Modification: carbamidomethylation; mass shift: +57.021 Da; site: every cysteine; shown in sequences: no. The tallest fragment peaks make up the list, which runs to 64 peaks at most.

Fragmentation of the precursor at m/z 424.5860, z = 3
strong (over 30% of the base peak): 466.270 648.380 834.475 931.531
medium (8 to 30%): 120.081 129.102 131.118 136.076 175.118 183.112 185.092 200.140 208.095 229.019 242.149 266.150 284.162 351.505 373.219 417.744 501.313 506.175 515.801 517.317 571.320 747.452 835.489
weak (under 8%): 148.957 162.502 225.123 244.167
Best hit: LQVPSVFKPTR [99%]
Chemical formula: C59H98N16O15 | Calculated monoisotopic mass: 1270.7398 Da | Mass error: -2.8 ppm | Matched intensity: 68% | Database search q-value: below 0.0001 | Measured neutral mass: 1270.736 Da | Residues whose order the peaks leave open: L1-Q2, P9-T10
Peak assignments: 120.08 [immonium F], 175.12 [y1], 185.09 [internal PS], 225.12 [b2-NH3], 242.15 [b2], 266.15 [internal VPS-H2O], 284.16 [internal VPS], 373.22 [y3], 417.74 [y7++], 466.27 [y8++], 501.31 [y4], 515.80 [y9++], 571.32 [y10-NH3++], 648.38 [y5], 747.45 [y6], 834.48 [y7], 931.53 [y8]

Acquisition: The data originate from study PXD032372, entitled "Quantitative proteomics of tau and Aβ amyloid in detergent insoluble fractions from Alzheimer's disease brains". The sample was prepared from Homo sapiens. The protease here was trypsin. The peptide ions were fragmented by HCD; the mass spectrometer was Orbitrap Eclipse.